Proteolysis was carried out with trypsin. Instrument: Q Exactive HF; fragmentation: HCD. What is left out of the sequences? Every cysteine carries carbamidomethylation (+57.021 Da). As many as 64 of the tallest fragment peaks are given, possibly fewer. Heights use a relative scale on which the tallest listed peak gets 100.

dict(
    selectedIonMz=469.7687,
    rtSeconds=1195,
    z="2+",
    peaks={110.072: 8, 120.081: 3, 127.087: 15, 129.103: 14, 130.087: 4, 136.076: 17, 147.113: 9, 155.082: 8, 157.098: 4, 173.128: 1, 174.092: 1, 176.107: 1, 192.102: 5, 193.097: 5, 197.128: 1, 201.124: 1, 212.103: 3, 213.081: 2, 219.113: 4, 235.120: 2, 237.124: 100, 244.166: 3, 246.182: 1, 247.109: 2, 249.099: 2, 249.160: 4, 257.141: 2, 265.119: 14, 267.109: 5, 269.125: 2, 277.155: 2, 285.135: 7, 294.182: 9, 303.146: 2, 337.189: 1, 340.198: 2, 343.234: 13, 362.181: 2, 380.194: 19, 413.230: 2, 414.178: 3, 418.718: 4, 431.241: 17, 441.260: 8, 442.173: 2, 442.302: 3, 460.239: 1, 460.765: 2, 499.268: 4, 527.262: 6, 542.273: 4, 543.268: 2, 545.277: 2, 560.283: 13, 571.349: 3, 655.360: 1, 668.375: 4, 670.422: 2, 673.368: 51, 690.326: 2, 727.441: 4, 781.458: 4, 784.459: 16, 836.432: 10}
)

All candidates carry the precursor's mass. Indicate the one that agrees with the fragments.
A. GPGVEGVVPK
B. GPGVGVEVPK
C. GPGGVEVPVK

GPGGVEVPVK, option C.

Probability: 99%
Annotated peaks:
- 784.459: y8+
- 127.087: a2+
- 129.103: y1-H2O+
- 343.234: y3+
- 147.113: y1+
- 155.082: b2+
- 441.260: y9++
- 130.087: y1-NH3+
- 727.441: y7+
- 571.349: y5+
- 212.103: b3+
- 442.302: y4+
- 269.125: b4+
- 460.765: precursor-H2O++
- 670.422: y6+
- 246.182: y2+